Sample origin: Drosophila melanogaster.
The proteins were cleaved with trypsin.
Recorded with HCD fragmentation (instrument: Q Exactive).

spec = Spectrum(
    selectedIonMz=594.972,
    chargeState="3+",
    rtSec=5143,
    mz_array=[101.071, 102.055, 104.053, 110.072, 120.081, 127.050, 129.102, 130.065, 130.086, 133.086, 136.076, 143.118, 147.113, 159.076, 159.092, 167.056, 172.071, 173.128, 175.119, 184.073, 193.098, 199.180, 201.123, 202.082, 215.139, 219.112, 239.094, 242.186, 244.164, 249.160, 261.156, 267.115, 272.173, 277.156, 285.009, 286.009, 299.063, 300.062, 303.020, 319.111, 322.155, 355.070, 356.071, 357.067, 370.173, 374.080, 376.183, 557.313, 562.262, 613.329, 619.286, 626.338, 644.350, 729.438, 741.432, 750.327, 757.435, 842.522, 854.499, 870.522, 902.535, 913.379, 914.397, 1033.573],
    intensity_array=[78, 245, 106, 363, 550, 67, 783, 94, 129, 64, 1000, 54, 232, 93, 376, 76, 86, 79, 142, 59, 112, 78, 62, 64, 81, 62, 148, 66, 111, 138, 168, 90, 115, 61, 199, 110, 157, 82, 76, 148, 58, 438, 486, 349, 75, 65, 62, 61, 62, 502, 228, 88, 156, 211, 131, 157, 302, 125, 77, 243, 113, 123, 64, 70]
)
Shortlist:
#1 RPFGVSLLYMGWDNK, probability 0.99
Modified residues: none | Theoretical neutral mass: 1781.8923 Da | Explained intensity: 47% | Protein's organism: Drosophila melanogaster | Measured neutral mass: 1781.894 Da
Assignments:
- Imm-M, 104.053
- Imm-F, 120.081
- y1-H2O, 129.102
- y1-NH3, 130.086
- Imm-Y, 136.076
- y1, 147.113
- Imm-W, 159.092
- y2, 261.156
- y3, 376.183
- b5, 557.313
- y4, 562.262
- y5, 619.286
- b6-H2O, 626.338
- b6, 644.350
- a7, 729.438
- y6, 750.327
- b7, 757.435
- a8, 842.522
- b8, 870.522
- y7, 913.379
- b9, 1033.573